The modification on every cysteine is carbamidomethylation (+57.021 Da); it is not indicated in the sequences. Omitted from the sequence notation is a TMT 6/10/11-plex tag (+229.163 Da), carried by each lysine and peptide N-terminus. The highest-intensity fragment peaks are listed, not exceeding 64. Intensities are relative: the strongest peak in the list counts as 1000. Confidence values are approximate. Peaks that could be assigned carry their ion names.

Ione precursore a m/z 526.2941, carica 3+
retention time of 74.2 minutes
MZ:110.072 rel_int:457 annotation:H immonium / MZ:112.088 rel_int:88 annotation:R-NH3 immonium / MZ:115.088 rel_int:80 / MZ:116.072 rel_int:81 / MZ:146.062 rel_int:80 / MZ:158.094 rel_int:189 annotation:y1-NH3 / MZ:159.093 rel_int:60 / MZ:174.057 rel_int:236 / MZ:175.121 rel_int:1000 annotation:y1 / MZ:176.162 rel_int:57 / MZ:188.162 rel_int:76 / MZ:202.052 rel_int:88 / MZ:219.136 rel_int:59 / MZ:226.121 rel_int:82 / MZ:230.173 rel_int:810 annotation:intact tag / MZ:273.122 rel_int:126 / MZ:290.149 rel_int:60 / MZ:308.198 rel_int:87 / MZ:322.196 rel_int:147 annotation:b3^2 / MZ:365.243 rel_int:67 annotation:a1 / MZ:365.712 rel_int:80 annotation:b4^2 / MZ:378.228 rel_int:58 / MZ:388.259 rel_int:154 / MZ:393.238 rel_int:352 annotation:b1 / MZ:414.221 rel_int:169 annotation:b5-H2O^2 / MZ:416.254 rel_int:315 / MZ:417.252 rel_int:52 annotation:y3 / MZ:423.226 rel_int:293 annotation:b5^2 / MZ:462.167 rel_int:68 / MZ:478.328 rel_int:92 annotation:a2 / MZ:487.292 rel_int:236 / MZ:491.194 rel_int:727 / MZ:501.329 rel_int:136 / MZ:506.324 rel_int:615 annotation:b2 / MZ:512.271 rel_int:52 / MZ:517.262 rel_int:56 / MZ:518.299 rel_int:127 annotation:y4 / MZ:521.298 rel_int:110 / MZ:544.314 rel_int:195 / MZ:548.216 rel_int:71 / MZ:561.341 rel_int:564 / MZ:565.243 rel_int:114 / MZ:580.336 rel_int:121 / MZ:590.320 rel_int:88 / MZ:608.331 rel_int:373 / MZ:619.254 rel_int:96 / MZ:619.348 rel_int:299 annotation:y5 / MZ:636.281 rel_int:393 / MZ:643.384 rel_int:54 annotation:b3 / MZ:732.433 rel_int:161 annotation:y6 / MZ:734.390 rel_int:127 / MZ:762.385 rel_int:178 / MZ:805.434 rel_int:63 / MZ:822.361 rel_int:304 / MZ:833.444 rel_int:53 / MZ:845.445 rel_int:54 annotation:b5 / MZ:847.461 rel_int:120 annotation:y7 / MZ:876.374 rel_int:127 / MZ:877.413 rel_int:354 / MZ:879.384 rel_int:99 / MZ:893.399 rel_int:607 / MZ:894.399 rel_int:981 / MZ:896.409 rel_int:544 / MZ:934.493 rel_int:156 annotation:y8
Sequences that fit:
1. YLHSDITTLER 0.99
Mods: only the fixed ones
Bond coverage: 9 of 10
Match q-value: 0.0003
Protein match: UvrABC system protein B (uvrB, B8FYX8)
Position in protein: 472-482
Organism: Desulfitobacterium hafniense
Residues whose order the peaks leave open: L9-E10

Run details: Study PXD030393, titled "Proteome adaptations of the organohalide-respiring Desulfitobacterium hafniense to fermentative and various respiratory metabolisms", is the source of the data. The sample was prepared from Desulfitobacterium hafniense DCB-2. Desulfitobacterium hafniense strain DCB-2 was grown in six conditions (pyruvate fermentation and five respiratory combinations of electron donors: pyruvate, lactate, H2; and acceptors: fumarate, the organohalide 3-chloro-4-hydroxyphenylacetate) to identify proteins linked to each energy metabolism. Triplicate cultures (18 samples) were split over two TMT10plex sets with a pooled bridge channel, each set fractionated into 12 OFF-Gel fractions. The peptides result from digestion with trypsin. Data were collected with HCD fragmentation on Orbitrap Fusion Lumos.